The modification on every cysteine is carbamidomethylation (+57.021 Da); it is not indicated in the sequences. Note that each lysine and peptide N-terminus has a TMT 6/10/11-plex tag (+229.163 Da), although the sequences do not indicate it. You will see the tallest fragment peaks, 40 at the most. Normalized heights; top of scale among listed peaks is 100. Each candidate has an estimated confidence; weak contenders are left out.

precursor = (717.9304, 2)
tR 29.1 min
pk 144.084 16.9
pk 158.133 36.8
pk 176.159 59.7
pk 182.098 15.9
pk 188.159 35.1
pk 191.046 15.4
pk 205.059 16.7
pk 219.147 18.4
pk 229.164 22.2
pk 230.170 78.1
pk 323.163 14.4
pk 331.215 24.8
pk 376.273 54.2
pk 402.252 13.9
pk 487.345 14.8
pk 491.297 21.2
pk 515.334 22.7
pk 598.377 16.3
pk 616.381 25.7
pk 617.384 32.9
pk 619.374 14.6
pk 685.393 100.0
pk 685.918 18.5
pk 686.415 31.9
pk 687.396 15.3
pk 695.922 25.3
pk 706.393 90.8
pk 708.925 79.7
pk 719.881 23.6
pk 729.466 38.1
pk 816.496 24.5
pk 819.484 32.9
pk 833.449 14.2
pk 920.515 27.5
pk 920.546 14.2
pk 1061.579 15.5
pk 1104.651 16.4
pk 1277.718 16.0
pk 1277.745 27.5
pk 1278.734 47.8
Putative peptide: TALTISGADK
Chance of being right: 0.99
Next best: nothing close
Share of listed intensity explained: 45%
Bonds covered: 8 of 9
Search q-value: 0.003
Protein: Large ribosomal subunit protein uL6c (HaLaN_16394, A0A699ZLM9)
Residues: 162-171
Peptide ends: one end was not made by the enzyme
Interpreted peaks: 706.393 is y5, 708.925 is precursor-H2O++, 230.170 is intact tag, 376.273 is y1, 729.466 is b5, 920.515 is y7, 616.381 is b4, 331.215 is b1, 816.496 is b6, 515.334 is b3, 491.297 is y2, 1104.651 is y9, 598.377 is b4-H2O, 487.345 is a3, 402.252 is b2

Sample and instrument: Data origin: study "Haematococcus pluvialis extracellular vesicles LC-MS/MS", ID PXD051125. Conditions of this sample: organism: Haematococcus pluvialis; material: extracellular vesicles from culture medium; treatment: high light (350 µmol/m2/s) and sodium acetate (45 mM) stress; extract: exosome protein extraction kit, tryptic peptides; method: TMT labelling, HPLC fractionation, LC-MS/MS. Cleaved with trypsin.